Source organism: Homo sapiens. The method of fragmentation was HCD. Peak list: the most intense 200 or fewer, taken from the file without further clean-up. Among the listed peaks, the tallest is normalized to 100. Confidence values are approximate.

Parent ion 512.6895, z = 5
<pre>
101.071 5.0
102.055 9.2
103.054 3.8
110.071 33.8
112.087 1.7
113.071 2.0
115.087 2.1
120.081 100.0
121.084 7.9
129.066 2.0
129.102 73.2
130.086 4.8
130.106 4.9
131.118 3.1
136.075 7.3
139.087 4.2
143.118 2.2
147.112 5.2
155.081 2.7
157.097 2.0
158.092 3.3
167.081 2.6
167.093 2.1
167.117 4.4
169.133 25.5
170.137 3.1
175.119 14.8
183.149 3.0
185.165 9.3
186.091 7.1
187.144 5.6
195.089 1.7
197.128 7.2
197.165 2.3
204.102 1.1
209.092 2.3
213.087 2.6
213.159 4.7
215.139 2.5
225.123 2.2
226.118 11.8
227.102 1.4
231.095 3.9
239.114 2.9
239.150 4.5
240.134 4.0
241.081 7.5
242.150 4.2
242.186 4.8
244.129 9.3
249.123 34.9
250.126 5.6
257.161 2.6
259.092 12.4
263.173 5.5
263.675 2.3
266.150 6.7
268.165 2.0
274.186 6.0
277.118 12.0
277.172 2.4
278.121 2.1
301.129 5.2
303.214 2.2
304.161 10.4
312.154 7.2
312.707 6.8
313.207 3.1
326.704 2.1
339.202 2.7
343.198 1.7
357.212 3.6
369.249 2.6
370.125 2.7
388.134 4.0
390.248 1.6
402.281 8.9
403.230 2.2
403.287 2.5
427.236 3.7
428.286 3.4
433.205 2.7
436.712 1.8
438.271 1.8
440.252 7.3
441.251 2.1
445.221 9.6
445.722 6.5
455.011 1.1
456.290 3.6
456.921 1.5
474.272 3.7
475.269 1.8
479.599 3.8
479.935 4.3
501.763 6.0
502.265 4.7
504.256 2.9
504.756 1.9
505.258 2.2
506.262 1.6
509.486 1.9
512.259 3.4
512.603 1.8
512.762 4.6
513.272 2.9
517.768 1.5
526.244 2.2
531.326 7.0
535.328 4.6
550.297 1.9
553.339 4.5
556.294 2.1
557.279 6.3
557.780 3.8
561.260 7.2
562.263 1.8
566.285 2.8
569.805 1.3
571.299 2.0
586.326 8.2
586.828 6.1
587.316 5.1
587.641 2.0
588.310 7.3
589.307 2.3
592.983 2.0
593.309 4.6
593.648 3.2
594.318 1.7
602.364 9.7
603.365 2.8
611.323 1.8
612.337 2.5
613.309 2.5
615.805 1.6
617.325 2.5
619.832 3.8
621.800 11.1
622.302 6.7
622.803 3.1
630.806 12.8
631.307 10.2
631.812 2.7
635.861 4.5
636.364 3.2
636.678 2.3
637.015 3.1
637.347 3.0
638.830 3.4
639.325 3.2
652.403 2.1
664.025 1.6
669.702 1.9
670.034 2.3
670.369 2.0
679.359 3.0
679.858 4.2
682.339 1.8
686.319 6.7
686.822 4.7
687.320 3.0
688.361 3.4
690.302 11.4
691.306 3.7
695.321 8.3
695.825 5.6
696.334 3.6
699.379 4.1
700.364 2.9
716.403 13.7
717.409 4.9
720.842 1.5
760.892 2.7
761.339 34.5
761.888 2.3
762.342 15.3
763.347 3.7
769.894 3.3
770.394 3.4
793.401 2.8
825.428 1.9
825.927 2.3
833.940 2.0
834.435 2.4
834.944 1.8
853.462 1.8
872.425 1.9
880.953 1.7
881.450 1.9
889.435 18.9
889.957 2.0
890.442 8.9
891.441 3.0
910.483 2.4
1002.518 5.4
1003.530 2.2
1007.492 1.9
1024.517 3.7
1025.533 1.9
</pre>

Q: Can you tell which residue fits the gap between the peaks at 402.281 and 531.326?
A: Gap 129.045: glutamate (E), residue mass 129.043.

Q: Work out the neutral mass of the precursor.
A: Mass (neutral) 2558.411 Da, computed as (m/z − 1.00728) × 5.

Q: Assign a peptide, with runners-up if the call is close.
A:
1) PVDKIVLQKYHTINGHNAEVRK, 0.99

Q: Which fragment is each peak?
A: imm. Q 101.071, imm. E 102.055, imm. H 110.071, imm. R-NH3 112.087, y1-H2O 129.102, y1-NH3 130.086, y1-H2O M+1 130.106, imm. Y 136.075, y1 147.112, a2 169.133, a2 M+1 170.137, b2 197.128, y4-H2O^2 257.161, b5-H2O^2 268.165, b5^2 277.172, y2 303.214, y8^3 304.161, b3 312.154, b6^2 326.704, internal-VDK 343.198, internal-DKI 357.212, y3 402.281, y3 M+1 403.287, y7^2 427.236, b8-H2O^2 438.271, b4 440.252, b4 M+1 441.251, y9-NH3^2 504.256, y9-NH3^2 M+1 504.756, y9-NH3^2 M+2 505.258, y4 531.326, b5-H2O 535.328, b5 553.339, y14^3 556.294, internal-QKYH 557.279, y5 602.364, y5 M+1 603.365, y11-NH3^2 611.323, y11^2 619.832, y16^3 636.678, y16^3 M+1 637.015, y16^3 M+2 637.347, b6 652.403, y17^3 669.702, y17^3 M+1 670.034, y17^3 M+2 670.369, y12-H2O^2 679.359, y12-NH3^2 679.858, y12^2 688.361, y6-NH3 699.379, y6 716.403, y6 M+1 717.409, y13-H2O^2 760.892, y13^2 769.894, y13^2 M+1 770.394, y14-NH3^2 825.428, y14-NH3^2 M+1 825.927, y14^2 833.940, y14^2 M+1 834.435, y14^2 M+2 834.944, y7 853.462, y8 910.483, y9-NH3 1007.492, y9 1024.517